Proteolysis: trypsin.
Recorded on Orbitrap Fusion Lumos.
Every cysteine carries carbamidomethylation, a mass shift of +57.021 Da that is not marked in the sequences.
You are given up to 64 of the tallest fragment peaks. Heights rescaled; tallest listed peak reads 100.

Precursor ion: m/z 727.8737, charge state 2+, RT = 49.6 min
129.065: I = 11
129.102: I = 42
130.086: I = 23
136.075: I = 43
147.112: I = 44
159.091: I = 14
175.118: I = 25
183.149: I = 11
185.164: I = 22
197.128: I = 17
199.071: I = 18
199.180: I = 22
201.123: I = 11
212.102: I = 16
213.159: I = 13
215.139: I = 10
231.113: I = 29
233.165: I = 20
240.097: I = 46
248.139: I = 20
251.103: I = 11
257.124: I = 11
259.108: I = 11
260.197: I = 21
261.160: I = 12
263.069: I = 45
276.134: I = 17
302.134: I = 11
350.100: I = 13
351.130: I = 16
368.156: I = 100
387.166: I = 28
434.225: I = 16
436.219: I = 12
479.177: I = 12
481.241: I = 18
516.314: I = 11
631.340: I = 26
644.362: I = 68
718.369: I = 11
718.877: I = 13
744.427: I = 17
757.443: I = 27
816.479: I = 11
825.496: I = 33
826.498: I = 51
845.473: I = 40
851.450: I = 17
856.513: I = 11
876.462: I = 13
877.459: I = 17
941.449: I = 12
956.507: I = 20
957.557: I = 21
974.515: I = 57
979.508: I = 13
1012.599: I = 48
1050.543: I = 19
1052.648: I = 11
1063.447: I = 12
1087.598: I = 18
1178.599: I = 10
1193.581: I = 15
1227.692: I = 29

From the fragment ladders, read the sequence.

The precursor m/z of 727.8737 at charge 2+ translates to a neutral mass of 1453.733 Da.

Stepping through the y ions from the C-terminus, beginning from water plus a proton (19.018):
y1 147.112: +128.094 = K
y2 260.197: +113.085 = L/I
y4 516.314: +256.117 = maybe Q + Q
y5 631.340: +115.026 = D
y6 744.427: +113.087 = L/I
y7 845.473: +101.046 = T
y8 974.515: +129.042 = E
y9 1087.598: +113.083 = L/I
Step from the last y ion to MH+: 367.14 = a gap that this step does not resolve

We read the b series from the N-terminus, starting from a proton (1.007):
b? 240.097: +239.090 = a gap that this step does not resolve
b? 368.156: +128.059 = Q
b? 481.241: +113.085 = L/I

Result: [239.090]QLETLD[256.117]LK, incomplete where a mass is shown. L is written for L/I.

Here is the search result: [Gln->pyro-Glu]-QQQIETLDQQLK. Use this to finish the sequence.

239.090 Da is [Gln->pyro-Glu]-QQ, whose residues add up to 239.091.
256.117 Da is QQ, whose residues add up to 256.117.
Whole peptide: calculated 1453.741 Da, measured 1453.733.

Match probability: 0.90
Fragment ions: {"y1-18": 129.102, "y1-17": 130.086, "y1": 147.112, "a2": 212.102, "b2": 240.097, "y2": 260.197, "b3-17": 351.130, "b3": 368.156, "b4": 481.241, "y4": 516.314, "y5": 631.340, "precursor-18(2+)": 718.877, "y6": 744.427, "y7": 845.473, "y8-18": 956.507, "y8": 974.515, "y9": 1087.598}